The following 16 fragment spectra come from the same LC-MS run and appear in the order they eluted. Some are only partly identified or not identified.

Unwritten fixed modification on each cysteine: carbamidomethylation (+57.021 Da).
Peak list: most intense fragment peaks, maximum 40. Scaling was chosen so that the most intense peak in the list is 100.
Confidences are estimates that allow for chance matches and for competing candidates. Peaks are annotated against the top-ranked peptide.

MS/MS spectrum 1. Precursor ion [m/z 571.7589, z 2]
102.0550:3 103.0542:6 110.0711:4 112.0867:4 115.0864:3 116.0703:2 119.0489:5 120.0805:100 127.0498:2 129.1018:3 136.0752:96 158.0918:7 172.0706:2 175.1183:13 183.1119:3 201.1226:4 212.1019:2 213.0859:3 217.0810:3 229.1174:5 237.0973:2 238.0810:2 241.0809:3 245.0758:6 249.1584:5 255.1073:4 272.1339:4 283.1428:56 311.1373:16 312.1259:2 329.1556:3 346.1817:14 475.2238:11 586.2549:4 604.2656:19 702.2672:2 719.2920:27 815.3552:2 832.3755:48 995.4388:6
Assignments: 175.12 = y1 | 346.18 = y3 | 475.22 = y4 | 604.27 = y5 | 719.29 = y6 | 832.38 = y7 | 995.44 = y8 | 311.14 = b2 | 158.09 = y1-17 | 272.13 = y2-17 | 329.16 = y3-17 | 586.25 = y5-18 | 702.27 = y6-17 | 815.36 = y7-17 | 283.14 = a2 | 172.07 = internal GN | 201.12 = internal LD-28 | 217.08 = internal DE-28 | 229.12 = internal LD | 245.08 = internal DE | 102.06 = immonium E | 112.09 = immonium R-17 | 120.08 = immonium F | 136.08 = immonium Y
First choice: FYLDEEGNR 99%
Modified residues: none
Monoisotopic mass: 1141.5040 Da
Cleavages seen: 7 of 8
Observed mass: 1141.503 Da
Stretches of unproven order: G7-N8

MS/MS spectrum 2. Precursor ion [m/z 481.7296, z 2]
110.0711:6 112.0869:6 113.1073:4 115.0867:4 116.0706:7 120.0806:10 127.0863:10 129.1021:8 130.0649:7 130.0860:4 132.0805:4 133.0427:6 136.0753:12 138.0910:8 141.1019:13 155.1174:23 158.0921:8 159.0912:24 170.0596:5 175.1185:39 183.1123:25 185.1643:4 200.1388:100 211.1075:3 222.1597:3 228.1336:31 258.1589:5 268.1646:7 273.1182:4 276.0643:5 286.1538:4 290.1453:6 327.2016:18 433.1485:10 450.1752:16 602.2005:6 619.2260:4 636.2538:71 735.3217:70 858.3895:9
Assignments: 175.12 = y1 | 290.15 = y2 | 450.18 = y3 | 636.25 = y4 | 735.32 = y5 | 228.13 = b2 | 327.20 = b3 | 158.09 = y1-17 | 273.12 = y2-17 | 433.15 = y3-17 | 619.23 = y4-17 | 211.11 = b2-17 | 200.14 = a2 | 258.16 = internal VW-28 | 276.06 = internal CD | 286.15 = internal VW | 112.09 = immonium R-17 | 133.04 = immonium C(cam) | 159.09 = immonium W
First choice: NLVWCDR 99%
Modified residues: only the fixed ones
Monoisotopic mass: 961.4440 Da
Cleavages seen: 5 of 6
Observed mass: 961.445 Da
Stretches of unproven order: N1-L2

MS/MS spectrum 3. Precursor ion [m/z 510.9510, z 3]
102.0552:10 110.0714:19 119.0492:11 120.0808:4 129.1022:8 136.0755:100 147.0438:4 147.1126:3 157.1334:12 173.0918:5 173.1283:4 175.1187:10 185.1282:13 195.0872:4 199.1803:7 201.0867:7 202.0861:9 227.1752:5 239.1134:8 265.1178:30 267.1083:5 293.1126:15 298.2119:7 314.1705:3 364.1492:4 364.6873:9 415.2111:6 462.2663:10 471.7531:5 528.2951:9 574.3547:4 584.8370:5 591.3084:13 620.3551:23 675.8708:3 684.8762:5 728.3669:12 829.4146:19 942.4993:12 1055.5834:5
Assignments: 147.11 = y1 | 574.35 = y5 | 129.10 = y1-18 | 102.06 = immonium E
First choice: LKNETEEINSLLK 60%
Observed mass: 1529.831 Da

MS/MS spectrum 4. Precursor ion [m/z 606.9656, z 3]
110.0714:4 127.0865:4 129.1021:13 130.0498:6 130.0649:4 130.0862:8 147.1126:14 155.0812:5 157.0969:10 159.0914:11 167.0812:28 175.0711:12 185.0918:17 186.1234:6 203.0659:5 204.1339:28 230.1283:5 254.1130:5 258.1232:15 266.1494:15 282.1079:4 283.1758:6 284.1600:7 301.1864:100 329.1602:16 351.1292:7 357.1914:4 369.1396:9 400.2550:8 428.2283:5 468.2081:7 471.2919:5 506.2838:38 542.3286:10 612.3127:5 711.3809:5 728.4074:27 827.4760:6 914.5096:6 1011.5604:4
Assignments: 110.07 = immonium H
First choice: ETLSCGVGFLHEGTGVR 60%; or GKLYWSDHGTDSGVPAK with an M+1 precursor 10%
The evidence is split between these peptides.
Observed mass: 1817.875 Da
Another precursor seems to contribute: DSPSVWAAVPGK, charge 2, m/z 607.32; its peaks: 147.11 = y1 | 203.07 = b2 | 204.13 = y2 | 301.19 = y3 | 400.26 = y4 | 471.29 = y5 | 542.33 = y6 | 728.41 = y7 | 827.48 = y8 | 914.51 = y9 | 1011.56 = y10

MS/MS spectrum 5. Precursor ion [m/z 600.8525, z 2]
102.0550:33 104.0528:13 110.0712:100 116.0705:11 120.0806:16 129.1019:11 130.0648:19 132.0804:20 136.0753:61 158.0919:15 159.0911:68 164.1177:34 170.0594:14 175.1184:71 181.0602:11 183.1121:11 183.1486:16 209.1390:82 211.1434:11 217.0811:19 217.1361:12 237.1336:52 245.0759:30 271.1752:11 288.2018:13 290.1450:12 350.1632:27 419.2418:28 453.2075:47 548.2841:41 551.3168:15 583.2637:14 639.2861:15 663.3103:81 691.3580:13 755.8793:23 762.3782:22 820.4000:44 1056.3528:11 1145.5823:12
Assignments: 551.32 = y9^2 | 129.10 = y1-18 | 102.06 = immonium E | 120.08 = immonium F
First choice: VPLIQEFVQK 60%; or VSARTIQRNR 10%
The evidence is split between these peptides.
Observed mass: 1199.690 Da

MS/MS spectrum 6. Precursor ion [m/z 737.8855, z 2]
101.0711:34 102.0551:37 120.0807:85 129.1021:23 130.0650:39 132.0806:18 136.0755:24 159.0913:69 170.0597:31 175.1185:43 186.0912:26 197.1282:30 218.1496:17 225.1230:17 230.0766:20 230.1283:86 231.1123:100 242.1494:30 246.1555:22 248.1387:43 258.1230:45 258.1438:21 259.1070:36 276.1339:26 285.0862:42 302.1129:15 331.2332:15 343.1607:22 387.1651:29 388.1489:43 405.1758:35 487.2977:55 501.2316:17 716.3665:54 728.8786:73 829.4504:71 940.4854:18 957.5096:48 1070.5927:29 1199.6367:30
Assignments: 175.12 = y1 | 246.16 = y2 | 487.30 = y4 | 716.37 = y6 | 829.45 = y7 | 957.51 = y8 | 1070.59 = y9 | 1199.64 = y10 | 276.13 = b2 | 405.18 = b3 | 940.49 = y8-17 | 258.12 = b2-18 | 259.11 = b2-17 | 387.17 = b3-18 | 388.15 = b3-17 | 501.23 = b4-17 | 101.07 = a1 | 248.14 = a2 | 728.88 = p-18^2 | 230.08 = internal ND | 242.15 = internal LQ | 343.16 = internal LND | 102.06 = immonium E | 120.08 = immonium F
First choice: QFELQLNDLQAR 99%
Modified residues: none
Monoisotopic mass: 1473.7576 Da
Cleavages seen: 8 of 11
Observed mass: 1473.756 Da
Stretches of unproven order: Q1-F2, N7-D8, L9-Q10

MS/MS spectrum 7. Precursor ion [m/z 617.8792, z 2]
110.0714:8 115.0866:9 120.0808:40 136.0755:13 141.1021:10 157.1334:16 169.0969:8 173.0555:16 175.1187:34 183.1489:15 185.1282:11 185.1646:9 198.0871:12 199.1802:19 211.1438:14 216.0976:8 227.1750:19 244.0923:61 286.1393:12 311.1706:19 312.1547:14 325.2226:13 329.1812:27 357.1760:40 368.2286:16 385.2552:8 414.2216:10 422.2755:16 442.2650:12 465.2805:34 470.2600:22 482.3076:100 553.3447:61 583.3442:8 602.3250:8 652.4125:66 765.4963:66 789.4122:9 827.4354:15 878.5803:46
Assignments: 175.12 = y1 | 385.26 = y3 | 482.31 = y4 | 553.34 = y5 | 652.41 = y6 | 765.50 = y7 | 878.58 = y8 | 173.06 = b2 | 244.09 = b3 | 357.18 = b4 | 470.26 = b5 | 583.34 = b6 | 368.23 = y3-17 | 465.28 = y4-17 | 216.10 = a3 | 329.18 = a4 | 442.27 = a5 | 141.10 = internal AP-28 | 157.13 = internal AI-28 | 169.10 = internal AP | 183.15 = internal PL-28 | 185.13 = internal AI | 199.18 = internal II-28 | 211.14 = internal PL | 227.18 = internal II
First choice: GDAIILVAPPLR 99%
Modified residues: none
Monoisotopic mass: 1233.7445 Da
Cleavages seen: 9 of 11
Observed mass: 1233.744 Da
Stretches of unproven order: G1-D2, P10-L11

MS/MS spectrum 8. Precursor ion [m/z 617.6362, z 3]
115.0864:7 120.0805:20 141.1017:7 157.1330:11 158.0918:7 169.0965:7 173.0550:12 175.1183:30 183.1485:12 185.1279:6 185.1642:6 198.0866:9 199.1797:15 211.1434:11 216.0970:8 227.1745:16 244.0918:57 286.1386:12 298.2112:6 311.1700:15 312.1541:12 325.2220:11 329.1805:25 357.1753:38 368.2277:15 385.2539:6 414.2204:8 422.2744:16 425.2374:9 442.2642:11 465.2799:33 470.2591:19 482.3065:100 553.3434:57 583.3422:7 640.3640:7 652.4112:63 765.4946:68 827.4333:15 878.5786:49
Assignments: 175.12 = y1 | 827.43 = y7 | 414.22 = y7^2 | 158.09 = y1-17 | 120.08 = immonium F
First choice: ISTIESDFMPQAENLR 60%
Observed mass: 1849.887 Da
Another precursor seems to contribute: GDAIILVAPPLR, charge 2, m/z 617.88; its peaks: 173.06 = b2 | 244.09 = b3 | 357.18 = b4 | 385.25 = y3 | 470.26 = b5 | 482.31 = y4 | 553.34 = y5 | 583.34 = b6 | 652.41 = y6 | 765.49 = y7 | 878.58 = y8

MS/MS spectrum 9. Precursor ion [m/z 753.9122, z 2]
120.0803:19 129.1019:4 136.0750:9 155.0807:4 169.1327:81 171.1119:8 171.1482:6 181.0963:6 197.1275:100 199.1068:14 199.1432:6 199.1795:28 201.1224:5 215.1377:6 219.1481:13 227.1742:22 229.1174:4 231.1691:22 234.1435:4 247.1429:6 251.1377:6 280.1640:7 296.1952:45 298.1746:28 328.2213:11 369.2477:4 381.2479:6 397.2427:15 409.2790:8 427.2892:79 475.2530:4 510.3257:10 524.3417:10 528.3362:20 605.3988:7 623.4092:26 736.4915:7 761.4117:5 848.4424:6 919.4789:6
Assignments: 234.14 = y2 | 761.41 = y9 | 848.44 = y10 | 919.48 = y11 | 247.14 = b2 | 475.25 = b4 | 129.10 = y1-18 | 219.15 = a2 | 120.08 = immonium F
First choice: FVIDLASGGTAAAVSK 90%
Modified residues: none
Monoisotopic mass: 1505.8090 Da
Cleavages seen: 6 of 15
Observed mass: 1505.810 Da
Stretches of unproven order: F1-V2, I3-D4, G8-V14, S15-K16

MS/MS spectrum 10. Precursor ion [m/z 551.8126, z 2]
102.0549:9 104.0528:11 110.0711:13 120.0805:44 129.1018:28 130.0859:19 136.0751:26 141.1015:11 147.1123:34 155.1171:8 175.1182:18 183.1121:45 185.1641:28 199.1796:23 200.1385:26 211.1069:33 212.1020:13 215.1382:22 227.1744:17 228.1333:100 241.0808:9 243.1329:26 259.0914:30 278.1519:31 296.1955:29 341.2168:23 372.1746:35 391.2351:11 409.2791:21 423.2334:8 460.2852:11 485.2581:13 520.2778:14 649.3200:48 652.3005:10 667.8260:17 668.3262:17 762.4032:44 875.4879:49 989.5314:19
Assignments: 147.11 = y1 | 278.15 = y2 | 391.24 = y3 | 520.28 = y4 | 649.32 = y5 | 762.40 = y6 | 875.49 = y7 | 989.53 = y8 | 228.13 = b2 | 341.22 = b3 | 129.10 = y1-18 | 130.09 = y1-17 | 211.11 = b2-17 | 200.14 = a2 | 199.18 = internal LL-28 | 215.14 = internal LE-28 | 227.17 = internal LL | 241.08 = internal EE-18 | 243.13 = internal LE | 259.09 = internal EE | 372.17 = internal LEE | 485.26 = internal LLEE | 102.05 = immonium E | 104.05 = immonium M
First choice: LNLLEEIMK 99%
Modified residues: none
Monoisotopic mass: 1101.6104 Da
Cleavages seen: 8 of 8
Observed mass: 1101.611 Da
Stretches of unproven order: none

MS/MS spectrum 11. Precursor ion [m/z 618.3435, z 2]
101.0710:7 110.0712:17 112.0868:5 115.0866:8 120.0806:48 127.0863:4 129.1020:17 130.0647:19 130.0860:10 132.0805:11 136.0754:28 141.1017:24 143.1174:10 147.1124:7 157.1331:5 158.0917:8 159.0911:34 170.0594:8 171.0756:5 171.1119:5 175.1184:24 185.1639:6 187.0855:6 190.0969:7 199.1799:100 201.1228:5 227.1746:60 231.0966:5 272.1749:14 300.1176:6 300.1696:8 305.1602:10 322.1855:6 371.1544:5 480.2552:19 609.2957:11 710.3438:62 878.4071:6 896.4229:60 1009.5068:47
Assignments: 175.12 = y1 | 322.19 = y2 | 480.26 = y4 | 609.30 = y5 | 710.34 = y6 | 896.42 = y7 | 1009.51 = y8 | 227.17 = b2 | 158.09 = y1-17 | 305.16 = y2-17 | 878.41 = y7-18 | 199.18 = a2 | 231.10 = internal TE | 272.17 = internal IW-28 | 300.17 = internal IW | 112.09 = immonium R-17 | 120.08 = immonium F | 159.09 = immonium W
First choice: LIIWTESAFR 99%
Modified residues: none
Monoisotopic mass: 1234.6710 Da
Cleavages seen: 7 of 9
Observed mass: 1234.672 Da
Stretches of unproven order: S7-A8

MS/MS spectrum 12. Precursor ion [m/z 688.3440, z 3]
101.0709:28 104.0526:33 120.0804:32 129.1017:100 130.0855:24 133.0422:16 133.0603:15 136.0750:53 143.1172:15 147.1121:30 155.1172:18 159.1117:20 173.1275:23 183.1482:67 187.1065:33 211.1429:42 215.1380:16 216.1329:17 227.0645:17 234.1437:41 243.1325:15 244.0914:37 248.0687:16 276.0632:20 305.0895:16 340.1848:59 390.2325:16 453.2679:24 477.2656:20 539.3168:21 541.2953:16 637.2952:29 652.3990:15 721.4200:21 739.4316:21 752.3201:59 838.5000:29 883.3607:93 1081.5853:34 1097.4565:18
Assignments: 147.11 = y1 | 234.14 = y2 | 390.23 = y4 | 477.27 = y5 | 637.30 = y6 | 752.32 = y7 | 883.36 = y8 | 1097.46 = y10 | 539.32 = b5 | 652.40 = b6 | 739.43 = b7 | 838.50 = b8 | 1081.59 = b10 | 541.30 = b10^2 | 129.10 = y1-18 | 130.09 = y1-17 | 216.13 = y2-18 | 187.11 = y4-17^2 | 721.42 = b7-18 | 183.15 = internal PI-28 | 211.14 = internal PI | 215.14 = internal IE-28 | 243.13 = internal IE | 244.09 = internal QD | 248.07 = internal CS | 276.06 = internal DC | 305.09 = internal CSG | 340.18 = internal PIE | 453.27 = internal PIEL | 101.07 = immonium Q | 104.05 = immonium M | 133.04 = immonium C(cam)
First choice: KAPIELSVQDVMDCSGVSK 99%
Modified residues: only the fixed ones
Monoisotopic mass: 2062.0075 Da
Cleavages seen: 13 of 18
Observed mass: 2062.010 Da
Stretches of unproven order: K1-E5, G16-V17

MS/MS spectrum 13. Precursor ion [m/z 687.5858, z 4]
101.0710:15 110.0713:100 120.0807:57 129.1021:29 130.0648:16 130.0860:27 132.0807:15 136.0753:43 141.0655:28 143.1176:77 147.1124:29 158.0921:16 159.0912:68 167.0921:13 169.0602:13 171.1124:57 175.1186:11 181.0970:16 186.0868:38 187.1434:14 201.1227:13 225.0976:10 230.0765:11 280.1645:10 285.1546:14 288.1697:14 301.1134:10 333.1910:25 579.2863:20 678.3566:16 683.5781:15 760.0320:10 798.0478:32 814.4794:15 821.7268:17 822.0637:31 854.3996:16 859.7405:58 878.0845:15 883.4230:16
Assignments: 147.11 = y1 | 333.19 = y2 | 814.48 = y7 | 760.03 = y21^3 | 798.05 = y22^3 | 821.73 = y23^3 | 859.74 = y24^3 | 883.42 = y25^3 | 171.11 = b2 | 285.15 = b3 | 129.10 = y1-18 | 130.09 = y1-17 | 143.12 = a2 | 158.09 = internal AN-28 | 186.09 = internal AN | 201.12 = internal TV | 225.10 = internal HS | 230.08 = internal ND | 301.11 = internal AND | 110.07 = immonium H | 159.09 = immonium W | 822.06 = y23^3 13C
First choice: VANANDACDHLIATGHSDAPTVALWK 90%
Modified residues: only the fixed ones
Monoisotopic mass: 2746.3133 Da
Cleavages seen: 8 of 25
Observed mass: 2746.314 Da
Stretches of unproven order: D6-A19, P20-L24

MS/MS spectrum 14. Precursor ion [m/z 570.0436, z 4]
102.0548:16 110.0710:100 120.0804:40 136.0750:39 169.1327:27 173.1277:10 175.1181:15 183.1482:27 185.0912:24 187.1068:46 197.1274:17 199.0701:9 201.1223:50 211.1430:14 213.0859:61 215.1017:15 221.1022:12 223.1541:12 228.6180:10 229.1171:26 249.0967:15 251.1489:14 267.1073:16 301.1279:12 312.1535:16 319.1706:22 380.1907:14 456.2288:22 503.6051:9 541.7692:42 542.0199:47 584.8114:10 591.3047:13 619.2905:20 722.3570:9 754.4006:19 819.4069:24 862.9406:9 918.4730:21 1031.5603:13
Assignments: 175.12 = y1 | 319.17 = y3 | 456.23 = y4 | 228.62 = y4^2 | 619.29 = y5 | 819.41 = y7 | 918.47 = y8 | 1031.56 = y9 | 584.81 = y10^2 | 754.40 = y13^2 | 541.77 = y19^4 | 211.14 = b2 | 183.15 = a2 | 312.15 = internal PDV | 380.19 = internal IEH | 102.05 = immonium E | 110.07 = immonium H | 136.08 = immonium Y | 542.02 = y19^4 13C
First choice: IPDVESEPIEHLVTVYHSGR 99%
Modified residues: none
Monoisotopic mass: 2276.1437 Da
Cleavages seen: 11 of 19
Observed mass: 2276.145 Da
Stretches of unproven order: D3-E7, P8-E10, T14-V15, S18-G19

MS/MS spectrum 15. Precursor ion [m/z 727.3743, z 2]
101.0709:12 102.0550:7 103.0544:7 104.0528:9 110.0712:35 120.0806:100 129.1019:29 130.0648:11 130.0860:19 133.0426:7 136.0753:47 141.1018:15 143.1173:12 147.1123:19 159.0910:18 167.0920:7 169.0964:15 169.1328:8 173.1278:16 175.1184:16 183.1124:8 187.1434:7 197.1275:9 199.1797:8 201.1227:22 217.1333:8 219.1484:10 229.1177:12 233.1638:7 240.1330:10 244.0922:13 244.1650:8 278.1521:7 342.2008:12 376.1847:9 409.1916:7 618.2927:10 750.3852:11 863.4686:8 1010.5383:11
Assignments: 147.11 = y1 | 278.15 = y2 | 409.19 = y3 | 750.39 = y6 | 863.47 = y7 | 1010.54 = y8 | 201.12 = b2 | 129.10 = y1-18 | 130.09 = y1-17 | 183.11 = b2-18 | 173.13 = a2 | 342.20 = internal IDL | 376.18 = internal FID | 101.07 = immonium Q | 104.05 = immonium M | 120.08 = immonium F
First choice: LSDQFIDLLMMK 99%
Modified residues: none
Monoisotopic mass: 1452.7357 Da
Cleavages seen: 7 of 11
Observed mass: 1452.734 Da
Stretches of unproven order: L1-S2, D3-Q4, D7-L9

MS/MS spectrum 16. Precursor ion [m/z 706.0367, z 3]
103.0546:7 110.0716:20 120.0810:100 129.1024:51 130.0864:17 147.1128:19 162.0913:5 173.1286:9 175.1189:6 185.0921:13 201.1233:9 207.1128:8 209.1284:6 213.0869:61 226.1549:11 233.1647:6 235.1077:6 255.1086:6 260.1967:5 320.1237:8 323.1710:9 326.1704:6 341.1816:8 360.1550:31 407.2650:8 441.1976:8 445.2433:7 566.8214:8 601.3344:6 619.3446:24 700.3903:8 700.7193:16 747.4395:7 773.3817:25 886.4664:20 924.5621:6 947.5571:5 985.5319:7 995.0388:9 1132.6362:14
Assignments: 175.12 = y1 | 924.56 = y8 | 235.11 = b2 | 207.11 = a2 | 110.07 = immonium H | 120.08 = immonium F
First choice: FSDSLELDDGIHTALLTLR 60%
Observed mass: 2115.088 Da
Another precursor seems to contribute: KPDIDGFLVGGASLKPDFIK, charge 3, m/z 706.39; its peaks: 147.11 = y1 | 226.15 = b2 | 260.20 = y2 | 341.18 = b3 | 407.27 = y3 | 619.34 = y5 | 747.44 = y6 | 773.38 = b7 | 886.47 = b8 | 947.56 = y8 | 985.53 = b9 | 1132.64 = y11

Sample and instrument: Sample from Brugia malayi. Experimental condition: material: microfilariae; time: microfilariae; treatment: PNGase F deglycosylation in 18O water; extract: total tryptic peptides (no enrichment). Digested with trypsin. Instrument: Q Exactive, HCD.